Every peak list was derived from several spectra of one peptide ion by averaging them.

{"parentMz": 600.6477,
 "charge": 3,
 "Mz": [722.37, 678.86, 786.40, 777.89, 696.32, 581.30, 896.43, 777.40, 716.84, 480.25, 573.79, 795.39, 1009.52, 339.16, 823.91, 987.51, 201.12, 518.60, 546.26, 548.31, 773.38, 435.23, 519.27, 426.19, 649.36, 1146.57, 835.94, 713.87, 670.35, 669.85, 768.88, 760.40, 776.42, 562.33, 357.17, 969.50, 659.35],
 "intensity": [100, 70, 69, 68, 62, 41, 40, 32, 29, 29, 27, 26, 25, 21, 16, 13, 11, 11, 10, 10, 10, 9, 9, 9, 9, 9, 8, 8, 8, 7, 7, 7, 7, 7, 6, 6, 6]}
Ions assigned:
y4	480.25
y5	581.30
y6	696.32
y7	795.39
y8	896.43
y9	1009.52
y10	1146.57
y10++	573.79
y12++	678.86
y13++	722.37
y14++	786.40
y15++	835.94
b3	357.17
y12-H2O++	669.85
y12-NH3++	670.35
y14-NH3++	777.89
b3-H2O	339.16
b4-H2O	426.19
b7-H2O	773.38
b9-H2O	987.51
a2	201.12
internal-SPIH	435.23
internal-PIHLT	562.33
Possible identities:
1. EVQSPIHLTVDTGFTR: 0.99
PTMs: none; Elemental formula: C79H126N22O26; Monoisotopic mass: 1798.9214 Da; Matched intensity: 80%

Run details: The sample was obtained from Zea mays. Tandem mass spectra were obtained by CID.